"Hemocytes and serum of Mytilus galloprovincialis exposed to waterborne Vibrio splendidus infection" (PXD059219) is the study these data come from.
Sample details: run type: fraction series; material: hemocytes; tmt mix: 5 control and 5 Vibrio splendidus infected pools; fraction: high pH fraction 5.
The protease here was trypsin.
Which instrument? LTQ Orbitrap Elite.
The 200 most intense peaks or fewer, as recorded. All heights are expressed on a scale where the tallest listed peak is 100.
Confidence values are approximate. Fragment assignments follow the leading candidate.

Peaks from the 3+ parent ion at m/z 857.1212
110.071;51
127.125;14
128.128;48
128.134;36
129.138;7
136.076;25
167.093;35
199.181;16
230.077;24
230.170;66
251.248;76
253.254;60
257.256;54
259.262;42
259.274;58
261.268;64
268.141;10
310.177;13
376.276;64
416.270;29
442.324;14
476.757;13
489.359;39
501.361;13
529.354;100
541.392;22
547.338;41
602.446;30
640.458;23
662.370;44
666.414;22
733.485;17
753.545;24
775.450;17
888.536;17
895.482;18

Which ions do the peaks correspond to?
376.276 = y1, 547.338 = y3, 662.370 = y4, 775.450 = y5, 888.536 = y6, 416.270 = b2, 529.354 = b3, 666.414 = b4, 895.482 = b6, 476.757 = b7(2+), 501.361 = a3, 110.071 = H immonium, 230.170 = tag ion, 127.125 = reporter ion, 128.128 = reporter ion, 128.134 = reporter ion, 129.138 = reporter ion

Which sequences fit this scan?
#1 (tmt)-SVLHNDGLDNINC(cam)LLDGNK(tmt)	near certain

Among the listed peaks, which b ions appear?
b2, b3, b4, b6 and b7.

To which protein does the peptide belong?
Lysine-specific demethylase 8 (MGAL_10B019082, A0A8B6CKJ7), residues 175 to 193; number of other genes with the same peptide: 1.

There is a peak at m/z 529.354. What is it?
The peak at m/z 529.354 is b3: the first 3 residues (SVL), charge 1+.